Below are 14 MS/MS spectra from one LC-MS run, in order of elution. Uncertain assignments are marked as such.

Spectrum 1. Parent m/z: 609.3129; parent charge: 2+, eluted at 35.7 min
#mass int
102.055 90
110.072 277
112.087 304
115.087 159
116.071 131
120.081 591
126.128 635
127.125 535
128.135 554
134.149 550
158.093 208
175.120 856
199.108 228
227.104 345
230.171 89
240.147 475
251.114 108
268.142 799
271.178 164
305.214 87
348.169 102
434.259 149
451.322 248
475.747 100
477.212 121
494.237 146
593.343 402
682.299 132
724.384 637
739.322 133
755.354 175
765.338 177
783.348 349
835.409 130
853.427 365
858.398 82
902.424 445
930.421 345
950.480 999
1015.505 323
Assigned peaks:
- y1, 175.120
- y5, 593.343
- y6, 724.384
- y7, 853.427
- y8, 950.480
- y8^2, 475.747
- b2, 268.142
- b4, 494.237
- b6, 682.299
- b7, 783.348
- b8, 930.421
- y1-NH3, 158.093
- y2-NH3, 271.178
- y7-H2O, 835.409
- b2-NH3, 251.114
- b3-NH3, 348.169
- b4-NH3, 477.212
- b7-H2O, 765.338
- a2, 240.147
- a7, 755.354
- a8, 902.424
- int(PE-CO), 199.108
- int(PE), 227.104
- imm(E), 102.055
- imm(R-NH3), 112.087
- imm(F), 120.081
ID: Q(-17.03)RPEMGTFLR
Certainty: 75%
Other contenders: other, 25%

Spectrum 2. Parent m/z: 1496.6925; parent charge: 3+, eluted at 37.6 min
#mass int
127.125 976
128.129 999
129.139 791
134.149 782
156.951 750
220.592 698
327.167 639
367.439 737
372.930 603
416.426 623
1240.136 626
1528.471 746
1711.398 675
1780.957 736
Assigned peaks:
- b3, 327.167
ID: QTPPYDSGHRILDIMDMTVFDFLMGNMDRHHYETFEK via the M+1 peak
Certainty: 50%
Other contenders: other, 50%

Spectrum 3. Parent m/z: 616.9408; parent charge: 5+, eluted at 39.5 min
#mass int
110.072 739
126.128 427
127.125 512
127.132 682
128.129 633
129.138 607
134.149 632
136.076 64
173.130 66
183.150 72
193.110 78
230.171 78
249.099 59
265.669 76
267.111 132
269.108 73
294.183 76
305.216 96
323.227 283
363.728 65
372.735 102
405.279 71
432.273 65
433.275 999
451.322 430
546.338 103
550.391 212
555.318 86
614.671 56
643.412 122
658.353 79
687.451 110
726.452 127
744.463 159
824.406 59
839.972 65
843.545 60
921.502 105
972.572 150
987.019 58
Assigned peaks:
- y4^2, 265.669
- y6, 744.463
- y6^2, 372.735
- y8, 972.572
- y6-H2O, 726.452
- y6-H2O^2, 363.728
- b11-H2O^2, 555.318
ID: ALTDKVTDLLGGLFSKTEMSEVLTEILR via the M+1 peak
Certainty: 50%
Other contenders: other, 50%

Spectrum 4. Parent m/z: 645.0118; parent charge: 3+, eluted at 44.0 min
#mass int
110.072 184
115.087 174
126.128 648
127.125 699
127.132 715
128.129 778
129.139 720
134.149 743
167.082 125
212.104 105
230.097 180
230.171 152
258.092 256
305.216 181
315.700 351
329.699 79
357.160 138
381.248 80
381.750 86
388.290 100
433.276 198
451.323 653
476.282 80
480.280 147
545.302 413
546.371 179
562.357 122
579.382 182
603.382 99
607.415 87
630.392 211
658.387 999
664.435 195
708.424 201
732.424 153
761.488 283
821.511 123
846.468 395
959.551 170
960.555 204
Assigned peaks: no ion series assigned
ID: unknown

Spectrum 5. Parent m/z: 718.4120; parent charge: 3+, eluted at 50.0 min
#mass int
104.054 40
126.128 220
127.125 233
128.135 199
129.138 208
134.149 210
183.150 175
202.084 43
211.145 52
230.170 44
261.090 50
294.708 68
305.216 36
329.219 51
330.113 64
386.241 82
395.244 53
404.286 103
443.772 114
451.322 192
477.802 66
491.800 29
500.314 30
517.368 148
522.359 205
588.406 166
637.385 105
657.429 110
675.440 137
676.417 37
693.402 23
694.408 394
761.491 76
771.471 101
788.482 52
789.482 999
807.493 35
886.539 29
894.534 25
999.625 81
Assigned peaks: no ion series assigned
ID: no confident match

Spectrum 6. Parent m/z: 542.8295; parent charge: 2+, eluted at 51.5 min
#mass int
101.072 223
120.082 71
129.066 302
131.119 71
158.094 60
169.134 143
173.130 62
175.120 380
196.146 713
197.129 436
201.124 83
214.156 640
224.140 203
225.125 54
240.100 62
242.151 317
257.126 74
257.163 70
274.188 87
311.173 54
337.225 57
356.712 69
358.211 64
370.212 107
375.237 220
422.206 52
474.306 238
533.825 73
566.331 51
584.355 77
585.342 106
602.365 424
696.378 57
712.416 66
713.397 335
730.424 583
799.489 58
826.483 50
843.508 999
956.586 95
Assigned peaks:
- y1, 175.120
- y2, 274.188
- y3, 375.237
- y4, 474.306
- y5, 602.365
- y6, 730.424
- y7, 843.508
- y8, 956.586
- b2, 242.151
- y1-NH3, 158.094
- y2-NH3, 257.163
- y3-NH3, 358.211
- y5-H2O, 584.355
- y5-NH3, 585.342
- y6-H2O, 712.416
- y6-NH3, 713.397
- y6-H2O^2, 356.712
- y7-NH3, 826.483
- b2-H2O, 224.140
- b2-NH3, 225.125
- b3-H2O, 337.225
- a1, 101.072
- a2, 214.156
- p-H2O^2, 533.825
- int(VT-CO), 173.130
- int(VT), 201.124
- int(QQ), 257.126
- int(LQQ), 370.212
ID: QILQQVTVR
Certainty: 99%
Modified residues: none; Precursor mass error: +4.1 ppm; Protein's organism: Mus musculus; Cleavage: one end was not made by the enzyme

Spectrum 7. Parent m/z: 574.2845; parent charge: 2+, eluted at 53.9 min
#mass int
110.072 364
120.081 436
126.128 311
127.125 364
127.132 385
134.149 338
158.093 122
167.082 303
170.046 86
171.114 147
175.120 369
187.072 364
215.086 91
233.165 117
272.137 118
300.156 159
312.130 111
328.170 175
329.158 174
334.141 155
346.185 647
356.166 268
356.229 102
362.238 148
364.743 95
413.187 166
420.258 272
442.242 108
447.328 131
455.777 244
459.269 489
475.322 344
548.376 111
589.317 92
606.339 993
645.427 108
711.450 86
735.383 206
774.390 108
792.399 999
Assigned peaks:
- y1, 175.120
- y3, 346.185
- y4, 459.269
- y5, 606.339
- y6, 735.383
- y7, 792.399
- b3, 356.166
- b4, 413.187
- y1-NH3, 158.093
- y2-NH3, 272.137
- y3-NH3, 329.158
- y4-NH3, 442.242
- y5-NH3, 589.317
- y7-H2O, 774.390
- a2, 215.086
- a3, 328.170
- int(IG), 171.114
- int(GE), 187.072
- int(IGE), 300.156
- int(GEF), 334.141
- imm(F), 120.081
ID: Q(-17.03)MIGEFLGNR
Certainty: 75%
Other contenders: other, 25%

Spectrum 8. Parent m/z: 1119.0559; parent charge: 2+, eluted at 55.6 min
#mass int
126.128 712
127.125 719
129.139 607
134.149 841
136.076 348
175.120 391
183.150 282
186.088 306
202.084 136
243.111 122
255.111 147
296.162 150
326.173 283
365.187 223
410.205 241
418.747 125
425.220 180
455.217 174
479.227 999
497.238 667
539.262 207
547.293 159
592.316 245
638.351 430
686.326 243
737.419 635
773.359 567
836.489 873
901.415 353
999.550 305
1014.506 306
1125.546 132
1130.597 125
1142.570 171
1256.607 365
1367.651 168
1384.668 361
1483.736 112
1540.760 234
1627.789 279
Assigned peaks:
- y1, 175.120
- y3, 425.220
- y4, 539.262
- y5, 686.326
- y6, 773.359
- y7, 901.415
- y8, 1014.506
- y9, 1142.570
- y10, 1256.607
- y11, 1384.668
- y12, 1483.736
- y13, 1540.760
- y14, 1627.789
- b3, 296.162
- b4, 410.205
- b5, 497.238
- y9-NH3, 1125.546
- y11-NH3, 1367.651
- b5-H2O, 479.227
- b6-H2O, 592.316
- int(AN), 186.088
- int(NS), 202.084
- int(QN), 243.111
- imm(Y), 136.076
ID: Q(-17.03)LANSLSGVQNQLQSFNSYR
Certainty: 55%
Other contenders: QLAN(-17.03)SLSGVQNQLQSFNSYR, 15%; other, 30%
These differ only in where the modification sits.

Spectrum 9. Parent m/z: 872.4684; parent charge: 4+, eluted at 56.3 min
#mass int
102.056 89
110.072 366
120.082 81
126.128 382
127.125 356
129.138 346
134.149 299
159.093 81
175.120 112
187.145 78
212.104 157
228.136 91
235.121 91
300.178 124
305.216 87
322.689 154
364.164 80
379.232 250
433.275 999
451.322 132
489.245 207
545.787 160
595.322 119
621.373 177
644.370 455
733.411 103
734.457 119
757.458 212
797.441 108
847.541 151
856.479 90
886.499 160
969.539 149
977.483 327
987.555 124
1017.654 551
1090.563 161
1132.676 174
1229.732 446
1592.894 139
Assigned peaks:
- y1, 175.120
- y8, 977.483
- y8^2, 489.245
- y9, 1090.563
- y9^2, 545.787
- b5^2, 300.178
- a2, 187.145
- imm(E), 102.056
- imm(H), 110.072
ID: TLRVEEVEDAIKQTSQTLQ(+0.98)LLIEHDPVPQR
Certainty: 15%
Other contenders: TLRVEEVEDAIKQ(+0.98)TSQTLQLLIEHDPVPQR, 15%; TLRVEEVEDAIKQTSQ(+0.98)TLQLLIEHDPVPQR, 15%; TLRVEEVEDAIKQTSQTLQLLIEHDPVPQR via the M+1 peak, 5%; other, 50%
The extra dalton could be deamidation or an isotope peak.

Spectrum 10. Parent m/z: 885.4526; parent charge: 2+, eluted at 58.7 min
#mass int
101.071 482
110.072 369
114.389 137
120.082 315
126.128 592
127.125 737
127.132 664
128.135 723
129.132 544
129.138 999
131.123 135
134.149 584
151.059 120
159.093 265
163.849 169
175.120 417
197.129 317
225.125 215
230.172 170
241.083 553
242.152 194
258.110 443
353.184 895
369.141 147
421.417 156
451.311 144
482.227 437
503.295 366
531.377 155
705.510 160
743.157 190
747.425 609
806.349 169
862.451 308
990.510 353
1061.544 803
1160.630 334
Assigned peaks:
- y1, 175.120
- y4, 503.295
- y6, 747.425
- y7, 862.451
- y8, 990.510
- y9, 1061.544
- y10, 1160.630
- b2, 242.152
- b2-NH3, 225.125
- b3-NH3, 353.184
- b4-NH3, 482.227
- a1, 101.071
- int(QEQ(-17.03)), 369.141
ID: QLQEQ(-17.03)VAQDLMSLQR
Certainty: 50%
Other contenders: QLQ(-17.03)EQVAQDLMSLQR, 15%; other, 35%
These differ only in where the modification sits.

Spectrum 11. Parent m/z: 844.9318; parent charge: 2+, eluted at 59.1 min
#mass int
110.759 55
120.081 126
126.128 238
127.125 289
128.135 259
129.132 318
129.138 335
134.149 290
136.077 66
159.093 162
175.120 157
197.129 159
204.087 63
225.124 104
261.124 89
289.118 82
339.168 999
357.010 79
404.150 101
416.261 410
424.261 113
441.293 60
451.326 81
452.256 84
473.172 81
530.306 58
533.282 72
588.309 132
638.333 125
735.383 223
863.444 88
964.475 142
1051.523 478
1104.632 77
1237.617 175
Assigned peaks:
- y1, 175.120
- y4, 416.261
- y6, 588.309
- y7, 735.383
- y8, 863.444
- y9, 964.475
- y10, 1051.523
- y11, 1237.617
- b2, 225.124
- b3, 339.168
- b4, 452.256
- b5, 638.333
- a2, 197.129
- imm(F), 120.081
- imm(W), 159.093
ID: Q(-17.03)LNLWSTQFGDAGLR
Certainty: 35%
Other contenders: QLN(-17.03)LWSTQFGDAGLR, 5%; other, 60%
These differ only in where the modification sits.

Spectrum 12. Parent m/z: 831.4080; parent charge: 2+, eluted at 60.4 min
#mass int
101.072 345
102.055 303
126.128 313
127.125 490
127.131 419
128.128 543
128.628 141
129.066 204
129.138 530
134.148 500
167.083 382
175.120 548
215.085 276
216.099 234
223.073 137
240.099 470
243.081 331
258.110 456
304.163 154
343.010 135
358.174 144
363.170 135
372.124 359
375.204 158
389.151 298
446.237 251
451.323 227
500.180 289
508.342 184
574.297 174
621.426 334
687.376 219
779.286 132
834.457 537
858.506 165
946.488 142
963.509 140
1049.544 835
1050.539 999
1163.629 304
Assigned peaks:
- y1, 175.120
- y2, 304.163
- y3, 375.204
- y4, 446.237
- y5, 574.297
- y6, 687.376
- y7, 834.457
- y9, 1049.544
- b3, 389.151
- b4, 500.180
- y3-NH3, 358.174
- b2-NH3, 243.081
- b3-NH3, 372.124
- a1, 101.072
- int(SQF), 363.170
- imm(E), 102.055
- y9 iso1, 1050.539
ID: QMEQ(-17.03)ISQFLQAAER
Certainty: 70%
Other contenders: other, 30%

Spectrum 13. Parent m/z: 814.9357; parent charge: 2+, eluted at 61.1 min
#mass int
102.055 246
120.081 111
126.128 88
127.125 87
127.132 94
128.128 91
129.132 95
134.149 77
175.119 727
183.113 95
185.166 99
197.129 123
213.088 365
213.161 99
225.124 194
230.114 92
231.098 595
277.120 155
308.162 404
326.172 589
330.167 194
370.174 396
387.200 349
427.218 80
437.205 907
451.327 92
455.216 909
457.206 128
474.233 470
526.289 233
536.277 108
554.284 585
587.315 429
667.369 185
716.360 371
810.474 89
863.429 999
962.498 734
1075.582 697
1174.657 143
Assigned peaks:
- y1, 175.119
- y3, 387.200
- y4, 474.233
- y5, 587.315
- y6, 716.360
- y7, 863.429
- y8, 962.498
- y9, 1075.582
- y10, 1174.657
- b2, 225.124
- b3, 326.172
- b4, 455.216
- b5, 554.284
- b6, 667.369
- y3-NH3, 370.174
- y4-NH3, 457.206
- b3-H2O, 308.162
- b4-H2O, 437.205
- b5-H2O, 536.277
- a2, 197.129
- a4, 427.218
- a5, 526.289
- int(VL-CO), 185.166
- int(PD), 213.088
- int(VL), 213.161
- int(TE), 231.098
- int(FE), 277.120
- int(TEV), 330.167
- imm(E), 102.055
- imm(F), 120.081
ID: Q(-17.03)LTEVLVFELSPDR
Certainty: 70%
Other contenders: other, 30%

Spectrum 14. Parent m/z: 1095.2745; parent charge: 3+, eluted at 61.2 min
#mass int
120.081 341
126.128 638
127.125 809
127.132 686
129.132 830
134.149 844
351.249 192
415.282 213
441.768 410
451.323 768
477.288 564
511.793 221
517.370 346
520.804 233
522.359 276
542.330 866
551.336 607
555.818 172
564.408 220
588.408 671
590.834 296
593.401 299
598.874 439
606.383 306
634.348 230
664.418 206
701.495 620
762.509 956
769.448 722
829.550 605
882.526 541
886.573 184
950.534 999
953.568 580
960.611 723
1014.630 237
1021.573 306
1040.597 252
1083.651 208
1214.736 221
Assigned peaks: no ion series assigned
ID: unassigned

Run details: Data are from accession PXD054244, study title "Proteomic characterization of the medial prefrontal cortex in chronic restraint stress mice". The material is from Mus musculus. Chronic restraint stress was used to model depression in mice, and proteins of the medial prefrontal cortex were compared between stressed and control mice by TMT-labelled quantitative proteomics. Differential proteins were analysed for functional enrichment, pointing to synaptic function, autophagy and Wnt2b/beta-catenin signalling. Medial prefrontal cortex lysed in SDS buffer with protease inhibitors, reduced with DTT, alkylated with iodoacetamide, acetone precipitated, digested, TMT labelled; LC-MS/MS on Orbitrap Fusion Lumos. The sample: material: medial prefrontal cortex. Proteolysis was carried out with trypsin. The instrument used was Orbitrap Fusion Lumos.